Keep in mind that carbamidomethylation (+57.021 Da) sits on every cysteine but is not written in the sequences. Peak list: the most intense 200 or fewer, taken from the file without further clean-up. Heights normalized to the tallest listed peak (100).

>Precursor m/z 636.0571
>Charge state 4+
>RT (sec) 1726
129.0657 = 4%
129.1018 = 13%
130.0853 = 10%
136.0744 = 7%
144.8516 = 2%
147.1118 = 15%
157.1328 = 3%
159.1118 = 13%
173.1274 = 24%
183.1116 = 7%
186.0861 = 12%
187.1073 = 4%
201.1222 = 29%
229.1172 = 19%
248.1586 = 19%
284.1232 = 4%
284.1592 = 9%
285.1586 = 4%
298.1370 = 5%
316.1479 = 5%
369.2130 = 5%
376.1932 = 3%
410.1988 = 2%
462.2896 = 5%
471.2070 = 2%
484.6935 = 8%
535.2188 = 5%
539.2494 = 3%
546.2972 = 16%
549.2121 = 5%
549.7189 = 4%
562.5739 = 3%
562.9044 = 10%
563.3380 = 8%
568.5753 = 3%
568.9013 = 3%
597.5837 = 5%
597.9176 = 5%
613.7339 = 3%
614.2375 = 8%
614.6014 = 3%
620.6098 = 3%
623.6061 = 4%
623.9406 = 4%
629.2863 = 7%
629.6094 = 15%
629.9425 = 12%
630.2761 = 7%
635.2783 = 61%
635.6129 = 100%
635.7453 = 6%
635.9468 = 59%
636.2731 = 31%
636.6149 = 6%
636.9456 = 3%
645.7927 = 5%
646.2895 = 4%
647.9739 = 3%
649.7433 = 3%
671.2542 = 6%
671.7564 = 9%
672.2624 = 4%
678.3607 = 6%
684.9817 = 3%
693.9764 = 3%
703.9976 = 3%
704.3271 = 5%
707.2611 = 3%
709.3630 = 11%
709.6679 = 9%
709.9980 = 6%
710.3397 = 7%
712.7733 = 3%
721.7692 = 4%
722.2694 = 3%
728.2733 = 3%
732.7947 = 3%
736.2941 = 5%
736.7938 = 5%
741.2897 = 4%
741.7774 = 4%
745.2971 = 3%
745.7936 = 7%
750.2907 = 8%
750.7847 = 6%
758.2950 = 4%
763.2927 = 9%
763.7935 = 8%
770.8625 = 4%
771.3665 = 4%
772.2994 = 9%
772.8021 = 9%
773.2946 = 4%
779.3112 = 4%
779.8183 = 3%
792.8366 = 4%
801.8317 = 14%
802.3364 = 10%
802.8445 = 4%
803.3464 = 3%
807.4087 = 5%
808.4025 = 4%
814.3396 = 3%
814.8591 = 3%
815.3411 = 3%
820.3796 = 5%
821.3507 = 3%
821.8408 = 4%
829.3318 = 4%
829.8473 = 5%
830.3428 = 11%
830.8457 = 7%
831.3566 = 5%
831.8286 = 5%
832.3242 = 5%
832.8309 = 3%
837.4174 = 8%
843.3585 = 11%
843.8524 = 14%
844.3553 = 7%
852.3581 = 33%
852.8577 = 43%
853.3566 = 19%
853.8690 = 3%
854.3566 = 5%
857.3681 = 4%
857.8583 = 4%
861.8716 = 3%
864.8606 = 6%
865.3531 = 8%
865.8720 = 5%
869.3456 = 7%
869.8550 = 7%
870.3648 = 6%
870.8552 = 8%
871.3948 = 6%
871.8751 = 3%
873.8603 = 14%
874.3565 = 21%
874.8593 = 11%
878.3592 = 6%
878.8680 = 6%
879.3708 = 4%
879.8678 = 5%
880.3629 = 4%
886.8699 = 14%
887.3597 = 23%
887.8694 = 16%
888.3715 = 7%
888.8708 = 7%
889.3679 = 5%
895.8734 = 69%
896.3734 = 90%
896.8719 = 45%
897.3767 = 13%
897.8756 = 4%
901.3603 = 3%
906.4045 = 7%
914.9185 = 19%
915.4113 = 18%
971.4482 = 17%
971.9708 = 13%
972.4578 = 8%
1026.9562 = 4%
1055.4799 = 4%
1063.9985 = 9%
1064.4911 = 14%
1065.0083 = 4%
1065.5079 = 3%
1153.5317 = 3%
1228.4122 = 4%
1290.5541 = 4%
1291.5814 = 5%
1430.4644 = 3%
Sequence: LDSVGQISNSHLHNSDQYGLNSR
ID confidence: near certain
PTMs: none; Precursor mass error: -0.4 ppm; Matched intensity: 13%; Cleavages seen: 13 of 22; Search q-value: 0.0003; Protein match: RNA-directed RNA polymerase (rrf-1, G5ECM1); Position in protein: 1000-1022; Taxon: Caenorhabditis elegans; Neutral mass: 2540.199 Da; Order not fixed by the main ion series: L1-D2, G5-Q6, N9-S10, H11-L12, H13-D16, N21-R23
Peak identities:
| m/z | ion |
|---|---|
| 376.1932 | y3 |
| 546.2972 | y5 |
| 709.3630 | y6 |
| 837.4174 | y7 |
| 645.7927 | y11^2+ |
| 770.8625 | y13^2+ |
| 871.3948 | y15^2+ |
| 914.9185 | y16^2+ |
| 971.4482 | y17^2+ |
| 647.9739 | y17^3+ |
| 1063.9985 | y19^2+ |
| 709.6679 | y19^3+ |
| 229.1172 | b2 |
| 316.1479 | b3 |
| 1026.9562 | b19^2+ |
| 684.9817 | b19^3+ |
| 906.4045 | y16-NH3^2+ |
| 1055.4799 | y19-NH3^2+ |
| 298.1370 | b3-H2O |
| 201.1222 | a2 |
| 136.0744 | immonium Y |
| 646.2895 | y11^2+ 13C |
| 709.9980 | y19^3+ 13C |
| 771.3665 | y13^2+ 13C |
| 1064.4911 | y19^2+ 13C |

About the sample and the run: Source organism: Caenorhabditis elegans. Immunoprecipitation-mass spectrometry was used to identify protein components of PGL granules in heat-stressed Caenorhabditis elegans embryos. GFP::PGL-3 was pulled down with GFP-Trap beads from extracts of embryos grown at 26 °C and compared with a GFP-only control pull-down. Protein digestion was performed with trypsin. Spectra were recorded on Orbitrap Exploris 480 using HCD fragmentation.